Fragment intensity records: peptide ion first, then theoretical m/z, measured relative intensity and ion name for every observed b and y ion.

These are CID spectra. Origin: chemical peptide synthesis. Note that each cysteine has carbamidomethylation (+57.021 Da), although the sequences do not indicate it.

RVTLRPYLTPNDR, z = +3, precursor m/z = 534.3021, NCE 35
175.119=10.0 y1+
251.124=1.0 y4++
313.708=11.0 b5++
357.224=1.0 b3+
443.767=1.0 b7++
470.309=5.0 b4+
488.248=3.0 y8++
500.309=2.0 b8++
501.242=10.0 y4+
550.832=9.0 b9++
602.289=7.0 y5+
626.410=2.0 b5+
656.380=8.0 b11++
673.365=8.0 y11++
713.894=100.0 b12++
715.373=20.0 y6+
723.462=21.0 b6+
878.437=1.0 y7+
975.489=9.0 y8+

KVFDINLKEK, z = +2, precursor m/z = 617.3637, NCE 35
228.171=7.0 b2+
276.155=12.0 y2+
316.192=5.0 y5++
359.200=1.0 b6++
372.734=5.0 y6++
375.239=6.0 b3+
404.250=6.0 y3+
415.742=2.0 b7++
430.248=5.0 y7++
479.790=2.0 b8++
490.266=29.0 b4+
503.782=17.0 y8++
517.334=10.0 y4+
544.311=24.0 b9++
553.316=78.0 y9++
603.350=15.0 b5+
631.377=15.0 y5+
717.393=5.0 b6+
744.461=51.0 y6+
830.477=15.0 b7+
859.488=32.0 y7+
958.572=24.0 b8+
1006.557=100.0 y8+
1087.615=34.0 b9+
1105.625=59.0 y9+

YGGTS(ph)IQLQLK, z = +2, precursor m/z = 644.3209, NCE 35
221.092=7.0 b2+
260.197=39.0 y2+
278.114=14.0 b3+
315.203=22.0 y5++
371.745=4.0 y6++
379.161=10.0 b4+
388.255=27.0 y3+
455.244=7.0 y7++
501.340=74.0 y4+
505.768=12.0 y8++
534.278=22.0 y9++
546.160=12.0 b5+
562.789=23.0 y10++
629.398=100.0 y5+
659.244=2.0 b6+
742.482=27.0 y6+
787.302=10.0 b7+
900.386=6.0 b8+
909.481=26.0 y7+
1010.528=9.0 y8+
1028.445=12.0 b9+
1067.550=5.0 y9+
1124.571=10.0 y10+
1141.529=12.0 b10+

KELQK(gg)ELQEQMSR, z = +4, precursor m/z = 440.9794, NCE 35
175.119=6.0 y1+
197.099=5.0 y3++
250.147=12.0 b4++
258.145=7.0 b2+
261.129=23.0 y4++
262.151=40.0 y2+
290.828=2.0 b6+++
325.650=10.0 y5++
328.522=5.0 b7+++
371.229=58.0 b3+
389.679=12.0 y6++
393.191=100.0 y3+
414.223=49.0 b9+++
421.543=34.0 y9+++
446.221=3.0 y7++
456.909=46.0 b10+++
464.230=6.0 y10+++
492.280=41.0 b7++
499.287=25.0 b4+
500.589=20.0 b11+++
501.924=16.0 y11+++
510.743=6.0 y8++
521.250=30.0 y4+
529.600=2.0 b12+++
544.939=5.0 y12+++
556.309=65.0 b8++
620.830=31.0 b9++
631.812=14.0 y9++
650.293=13.0 y5+
684.859=33.0 b10++
741.425=1.0 b5+
750.380=1.0 b11++
870.468=1.0 b6+

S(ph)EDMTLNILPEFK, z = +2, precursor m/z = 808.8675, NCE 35
294.181=9.0 y2+
373.726=2.0 y6++
412.075=6.0 b3+
520.277=100.0 y4+
543.116=2.0 b4+
603.334=1.0 y10++
633.361=37.0 y5+
644.163=3.0 b5+
746.445=7.0 y6+
757.247=2.0 b6+
860.488=19.0 y7+
871.290=1.0 b7+
973.572=9.0 y8+
984.374=11.0 b8+
1074.619=10.0 y9+
1097.458=14.0 b9+
1205.660=3.0 y10+
1320.687=1.0 y11+
1470.622=1.0 b12+

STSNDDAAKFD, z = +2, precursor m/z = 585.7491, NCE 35
189.087=10.0 b2+
276.119=2.0 b3+
281.113=61.0 y2+
333.658=3.0 y6++
390.162=3.0 b4+
391.172=4.0 y7++
409.208=83.0 y3+
445.696=6.0 b9++
448.193=2.0 y8++
480.245=33.0 y4+
491.709=27.0 y9++
505.189=67.0 b5+
519.230=100.0 b10++
542.233=17.0 y10++
551.282=31.0 y5+
620.216=8.0 b6+
666.309=25.0 y6+
691.253=7.0 b7+
762.290=50.0 b8+
781.336=16.0 y7+
890.385=98.0 b9+
895.379=14.0 y8+
982.411=54.0 y9+
1037.453=12.0 b10+

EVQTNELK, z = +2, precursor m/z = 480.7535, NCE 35
147.113=27.3 y1+
229.118=9.1 b2+
260.197=27.3 y2+
357.177=18.2 b3+
366.698=54.5 y6++
389.239=18.2 y3+
416.232=27.3 y7++
458.225=18.2 b4+
503.282=45.5 y4+
604.330=100.0 y5+
701.310=9.1 b6+
732.389=45.5 y6+
814.394=18.2 b7+

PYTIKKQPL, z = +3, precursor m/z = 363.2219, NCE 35
132.102=6.0 y1+
229.155=21.0 y2+
261.123=11.0 b2+
307.205=7.0 y5++
357.213=43.0 y3+
414.271=29.0 y7++
430.255=19.0 b7++
475.255=4.0 b4+
478.782=15.0 b8++
485.308=10.0 y4+
495.803=100.0 y8++
603.350=1.0 b5+
613.403=5.0 y5+
726.487=1.0 y6+
731.445=1.0 b6+

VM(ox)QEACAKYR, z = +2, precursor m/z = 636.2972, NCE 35
338.182=30.0 y2+
466.277=20.0 y3+
504.212=60.0 b4+
513.245=50.0 y8++
537.314=20.0 y4+
586.763=80.0 y9++
697.345=30.0 y5+
768.382=80.0 y6+
897.425=40.0 y7+
1025.483=100.0 y8+
1097.475=10.0 b9+

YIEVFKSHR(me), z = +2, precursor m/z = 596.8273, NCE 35
189.135=10.0 y1+
277.155=31.0 b2+
326.194=9.0 y2+
344.698=5.0 y5++
394.232=11.0 y6++
406.197=44.0 b3+
413.226=60.0 y3+
458.754=75.0 y7++
505.266=20.0 b4+
515.296=20.0 y8++
541.320=48.0 y4+
652.334=11.0 b5+
688.389=100.0 y5+
780.429=4.0 b6+
787.457=53.0 y6+
867.461=6.0 b7+
916.500=69.0 y7+
1004.520=15.0 b8+